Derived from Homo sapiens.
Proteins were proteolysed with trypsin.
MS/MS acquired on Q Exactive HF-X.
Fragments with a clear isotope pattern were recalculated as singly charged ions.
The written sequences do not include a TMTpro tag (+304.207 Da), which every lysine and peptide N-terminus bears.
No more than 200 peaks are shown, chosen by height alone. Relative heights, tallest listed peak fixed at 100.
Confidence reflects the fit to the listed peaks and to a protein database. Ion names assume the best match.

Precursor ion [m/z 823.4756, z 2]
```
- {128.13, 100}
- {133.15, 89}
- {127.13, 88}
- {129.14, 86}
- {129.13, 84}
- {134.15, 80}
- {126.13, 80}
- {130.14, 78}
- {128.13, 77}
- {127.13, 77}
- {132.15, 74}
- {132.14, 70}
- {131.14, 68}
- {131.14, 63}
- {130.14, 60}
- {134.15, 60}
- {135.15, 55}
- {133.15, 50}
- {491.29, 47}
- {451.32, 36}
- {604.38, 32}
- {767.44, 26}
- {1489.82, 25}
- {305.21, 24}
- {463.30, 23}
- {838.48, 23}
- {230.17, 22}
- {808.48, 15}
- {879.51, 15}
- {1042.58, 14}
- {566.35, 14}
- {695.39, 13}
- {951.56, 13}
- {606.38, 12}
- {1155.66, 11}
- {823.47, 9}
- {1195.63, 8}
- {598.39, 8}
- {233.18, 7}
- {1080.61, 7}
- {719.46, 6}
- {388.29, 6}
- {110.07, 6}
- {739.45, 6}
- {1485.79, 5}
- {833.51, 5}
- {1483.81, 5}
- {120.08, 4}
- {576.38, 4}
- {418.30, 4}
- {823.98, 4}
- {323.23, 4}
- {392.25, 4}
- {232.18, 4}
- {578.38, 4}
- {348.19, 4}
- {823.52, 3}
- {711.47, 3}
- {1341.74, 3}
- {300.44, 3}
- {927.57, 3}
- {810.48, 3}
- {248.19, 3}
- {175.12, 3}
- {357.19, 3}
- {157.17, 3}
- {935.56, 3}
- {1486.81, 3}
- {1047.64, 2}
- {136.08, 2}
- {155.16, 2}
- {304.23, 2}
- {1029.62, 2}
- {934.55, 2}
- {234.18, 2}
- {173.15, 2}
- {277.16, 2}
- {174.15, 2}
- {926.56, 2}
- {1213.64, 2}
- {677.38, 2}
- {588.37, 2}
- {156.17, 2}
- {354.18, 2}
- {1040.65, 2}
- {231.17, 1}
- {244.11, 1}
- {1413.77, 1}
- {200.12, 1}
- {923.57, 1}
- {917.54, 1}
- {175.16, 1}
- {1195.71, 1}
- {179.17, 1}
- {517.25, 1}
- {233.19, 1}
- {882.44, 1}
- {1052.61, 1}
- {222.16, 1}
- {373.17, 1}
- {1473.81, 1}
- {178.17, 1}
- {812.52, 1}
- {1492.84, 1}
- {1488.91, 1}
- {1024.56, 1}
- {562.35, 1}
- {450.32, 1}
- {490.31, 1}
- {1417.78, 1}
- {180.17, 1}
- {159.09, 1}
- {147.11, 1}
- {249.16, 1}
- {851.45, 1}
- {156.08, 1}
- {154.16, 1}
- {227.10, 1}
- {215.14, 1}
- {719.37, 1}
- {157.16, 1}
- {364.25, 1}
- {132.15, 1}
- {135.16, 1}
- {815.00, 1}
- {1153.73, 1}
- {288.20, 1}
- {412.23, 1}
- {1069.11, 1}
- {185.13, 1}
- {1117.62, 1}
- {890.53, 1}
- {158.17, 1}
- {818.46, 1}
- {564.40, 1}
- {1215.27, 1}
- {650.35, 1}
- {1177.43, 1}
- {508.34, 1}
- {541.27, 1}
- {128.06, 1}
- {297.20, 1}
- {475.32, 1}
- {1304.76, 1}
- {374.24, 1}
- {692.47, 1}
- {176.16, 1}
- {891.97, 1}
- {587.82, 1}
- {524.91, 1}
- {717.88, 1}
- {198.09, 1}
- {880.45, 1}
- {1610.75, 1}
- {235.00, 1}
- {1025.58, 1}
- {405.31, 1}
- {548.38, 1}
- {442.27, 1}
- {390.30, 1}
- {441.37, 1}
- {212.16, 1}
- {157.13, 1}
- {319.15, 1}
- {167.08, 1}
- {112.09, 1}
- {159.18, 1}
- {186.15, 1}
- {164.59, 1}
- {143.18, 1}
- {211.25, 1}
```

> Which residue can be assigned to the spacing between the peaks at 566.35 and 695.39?
Observed difference: 129.04. Matching residue: glutamate (E). Residue mass: 129.04.

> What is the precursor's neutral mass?
First m/z − 1.00728, then × 2: 1644.937 Da.

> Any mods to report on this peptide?
Negative.

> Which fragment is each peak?
y1 = 451.32, y2 = 566.35, y3 = 695.39, y4 = 808.48, y5 = 879.51, y6 = 1042.58, y7 = 1155.66, b1 = 491.29, b2 = 604.38, b3 = 767.44, b4 = 838.48, b5 = 951.56, b6 = 1080.61, b7 = 1195.63, y3-H2O = 677.38, y6-H2O = 1024.56, a1 = 463.30, a2 = 576.38, a3 = 739.45, a4 = 810.48, a5 = 923.57, a6 = 1052.61, internal AL-CO = 157.13, internal AL = 185.13, internal LY-CO = 249.16, internal LY = 277.16, internal LYA = 348.19, Y immonium = 136.08, W immonium = 159.09, whole tag = 305.21, reporter ion = 126.13, reporter ion = 127.13, reporter ion = 127.13, reporter ion = 128.13, reporter ion = 128.13, reporter ion = 129.13, reporter ion = 129.14, reporter ion = 130.14, reporter ion = 130.14, reporter ion = 131.14, reporter ion = 131.14, reporter ion = 132.14, reporter ion = 132.15, reporter ion = 132.15, reporter ion = 133.15, reporter ion = 133.15, reporter ion = 134.15, reporter ion = 134.15, reporter ion = 135.15, reporter ion = 135.16

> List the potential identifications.
WLYALEDK - 99%

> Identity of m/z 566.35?
The identity of the m/z 566.35 peak is y2: the last 2 residues (DK), charge 1+.